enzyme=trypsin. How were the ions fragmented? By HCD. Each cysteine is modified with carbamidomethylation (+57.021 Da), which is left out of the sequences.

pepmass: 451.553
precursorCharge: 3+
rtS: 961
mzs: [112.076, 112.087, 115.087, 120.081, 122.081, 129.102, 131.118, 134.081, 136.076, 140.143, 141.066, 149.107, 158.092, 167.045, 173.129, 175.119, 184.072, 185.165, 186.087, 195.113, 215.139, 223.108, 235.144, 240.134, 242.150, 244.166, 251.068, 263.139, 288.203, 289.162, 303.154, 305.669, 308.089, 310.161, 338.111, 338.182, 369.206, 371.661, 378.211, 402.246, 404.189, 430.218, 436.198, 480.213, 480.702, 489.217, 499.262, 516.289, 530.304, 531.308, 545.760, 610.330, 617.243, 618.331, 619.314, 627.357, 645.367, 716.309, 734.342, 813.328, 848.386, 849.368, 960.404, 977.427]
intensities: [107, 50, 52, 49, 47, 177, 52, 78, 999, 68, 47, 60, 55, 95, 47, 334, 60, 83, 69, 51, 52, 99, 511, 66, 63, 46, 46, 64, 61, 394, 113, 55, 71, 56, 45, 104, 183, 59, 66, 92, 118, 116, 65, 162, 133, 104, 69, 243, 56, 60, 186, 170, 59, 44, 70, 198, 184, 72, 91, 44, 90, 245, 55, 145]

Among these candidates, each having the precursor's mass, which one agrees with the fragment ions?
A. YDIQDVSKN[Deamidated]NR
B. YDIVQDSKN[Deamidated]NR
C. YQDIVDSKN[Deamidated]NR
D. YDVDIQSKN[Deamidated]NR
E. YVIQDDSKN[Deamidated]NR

E, peptide YVIQDDSKN[Deamidated]NR. Matched b and y ions per candidate: 6 for A, 6 for B, 6 for C, 6 for D and 11 for E.

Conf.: 95%
Peak annotations: imm(R-NH3) 112.09, imm(Y) 136.08, y_1-NH3 158.09, y_1 175.12, a_2 235.14, int IQ 242.15, b_2 263.14, y_2 289.16, y_5++ 310.16, y_3 404.19, y_8-H2O++ 480.21, y_8-NH3++ 480.70, y_8++ 489.22, y_9++ 545.76, b_5 619.31, b_6 734.34, y_7 849.37, y_8-NH3 960.40, y_8 977.43